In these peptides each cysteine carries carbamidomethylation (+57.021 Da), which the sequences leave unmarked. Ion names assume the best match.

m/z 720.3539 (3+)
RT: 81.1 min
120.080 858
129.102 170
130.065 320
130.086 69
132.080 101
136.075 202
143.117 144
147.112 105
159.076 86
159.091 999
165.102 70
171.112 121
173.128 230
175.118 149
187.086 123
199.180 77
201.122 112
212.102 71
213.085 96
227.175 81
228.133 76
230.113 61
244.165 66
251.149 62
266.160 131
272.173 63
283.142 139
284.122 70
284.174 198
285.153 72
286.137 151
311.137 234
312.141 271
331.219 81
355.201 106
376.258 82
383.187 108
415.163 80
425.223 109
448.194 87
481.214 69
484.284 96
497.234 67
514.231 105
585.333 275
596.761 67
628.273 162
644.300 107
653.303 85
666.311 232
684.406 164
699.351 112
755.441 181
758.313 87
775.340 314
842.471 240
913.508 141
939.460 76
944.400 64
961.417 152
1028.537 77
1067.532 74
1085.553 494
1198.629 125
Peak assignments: [(159.091, "imm(W)"), (120.080, "imm(F)"), (1085.553, "y11"), (775.340, "b7"), (585.333, "y5"), (842.471, "y8"), (173.128, "internal-VT-CO"), (284.174, "y2"), (755.441, "y7"), (129.102, "y1-H2O"), (684.406, "y6"), (628.273, "b6"), (961.417, "b8"), (286.137, "internal-DAV"), (143.117, "internal-AV-CO"), (913.508, "y9"), (266.160, "y2-H2O"), (1198.629, "y12"), (171.112, "internal-AV"), (201.122, "internal-VT"), (644.300, "internal-PDAVNF"), (147.112, "y1"), (514.231, "b5"), (213.085, "internal-PD"), (484.284, "y4"), (448.194, "internal-NFW"), (758.313, "b7-NH3"), (159.076, "internal-AS"), (415.163, "b4"), (1028.537, "y10"), (1067.532, "y11-H2O"), (285.153, "internal-AVN"), (212.102, "internal-ASA-H2O"), (284.122, "internal-PDA"), (130.086, "y1-NH3"), (497.234, "internal-PDAVN"), (944.400, "b8-NH3"), (251.149, "internal-LH"), (230.113, "internal-ASA")]
Match: MPDAVNFWLGDASAVTSLHK
Probability correct: 98%
Calculated mass: 2158.0517 Da | Precursor mass error: -5.5 ppm | Backbone bonds with an ion: 15 of 19 | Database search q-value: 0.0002 | Precursor neutral mass: 2158.040 Da | Order not fixed by the main ion series: M1-A4, S17-L18

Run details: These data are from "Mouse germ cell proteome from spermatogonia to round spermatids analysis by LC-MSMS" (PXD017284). Sampled organism(s): Mus musculus. Sample conditions: material: male germ cells; fraction: fraction 4. Digest: trypsin. Fragmentation was carried out by HCD, with Q Exactive HF as the instrument.